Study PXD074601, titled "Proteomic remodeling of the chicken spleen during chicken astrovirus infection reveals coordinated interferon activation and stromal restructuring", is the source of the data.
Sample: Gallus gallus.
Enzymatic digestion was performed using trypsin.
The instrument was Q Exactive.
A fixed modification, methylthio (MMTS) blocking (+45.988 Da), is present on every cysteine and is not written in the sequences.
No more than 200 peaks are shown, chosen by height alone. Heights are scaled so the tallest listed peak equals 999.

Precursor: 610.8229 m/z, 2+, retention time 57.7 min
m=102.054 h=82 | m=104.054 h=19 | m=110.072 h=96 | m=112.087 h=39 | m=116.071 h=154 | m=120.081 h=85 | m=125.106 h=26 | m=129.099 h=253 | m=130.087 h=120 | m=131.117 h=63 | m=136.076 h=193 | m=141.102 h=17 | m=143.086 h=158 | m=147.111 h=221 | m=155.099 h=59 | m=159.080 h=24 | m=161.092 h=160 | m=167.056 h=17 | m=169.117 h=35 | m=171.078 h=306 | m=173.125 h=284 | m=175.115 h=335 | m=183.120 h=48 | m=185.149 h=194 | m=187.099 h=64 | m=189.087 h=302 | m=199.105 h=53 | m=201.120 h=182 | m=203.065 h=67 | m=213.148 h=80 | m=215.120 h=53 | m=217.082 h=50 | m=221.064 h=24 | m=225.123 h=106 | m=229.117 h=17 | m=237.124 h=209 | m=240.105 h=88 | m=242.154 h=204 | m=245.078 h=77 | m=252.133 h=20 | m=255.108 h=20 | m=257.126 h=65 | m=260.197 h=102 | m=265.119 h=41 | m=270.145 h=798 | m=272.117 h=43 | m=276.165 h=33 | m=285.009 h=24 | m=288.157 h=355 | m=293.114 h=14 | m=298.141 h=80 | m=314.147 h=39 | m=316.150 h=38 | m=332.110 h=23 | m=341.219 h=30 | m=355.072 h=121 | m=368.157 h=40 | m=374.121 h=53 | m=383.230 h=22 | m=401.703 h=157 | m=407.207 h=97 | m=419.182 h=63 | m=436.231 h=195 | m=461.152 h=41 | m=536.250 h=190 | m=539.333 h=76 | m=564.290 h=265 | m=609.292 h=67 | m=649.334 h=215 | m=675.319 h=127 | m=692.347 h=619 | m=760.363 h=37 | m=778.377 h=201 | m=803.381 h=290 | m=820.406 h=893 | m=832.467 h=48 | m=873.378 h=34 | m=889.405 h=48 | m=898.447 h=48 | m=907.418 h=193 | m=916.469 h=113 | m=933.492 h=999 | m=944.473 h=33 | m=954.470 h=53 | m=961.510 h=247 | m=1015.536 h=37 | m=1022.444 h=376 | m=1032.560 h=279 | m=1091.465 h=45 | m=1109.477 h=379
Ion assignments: 933.492 is y_7; 820.406 is y_6; 270.145 is b_3-H2O; 692.347 is y_5; 288.157 is b_3; 171.078 is b_2-H2O; 189.087 is b_2; 803.381 is y_6-NH3; 1032.560 is y_8; 564.290 is y_4; 436.231 is y_3; 161.092 is a_2; 675.319 is y_5-NH3; 916.469 is y_7-NH3; 120.081 is Imm-F; 257.126 is int. QQ; 112.087 is Imm-R-NH3; 1015.536 is y_8-NH3; 341.219 is int. VLQ; 383.230 is b_4-H2O
Call: STVLQQQFNR
Confidence in the match: 0.99
Other candidates: none
Modified residues: none | Calculated monoisotopic mass: 1219.6309 Da | Mass error: +0.3 ppm | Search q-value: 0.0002 | Protein match: Talin-1 (TLN1, P54939) | Protein's organism: Gallus gallus | Observed mass: 1219.631 Da | Order not fixed by the main ion series: S1-T2, F8-R10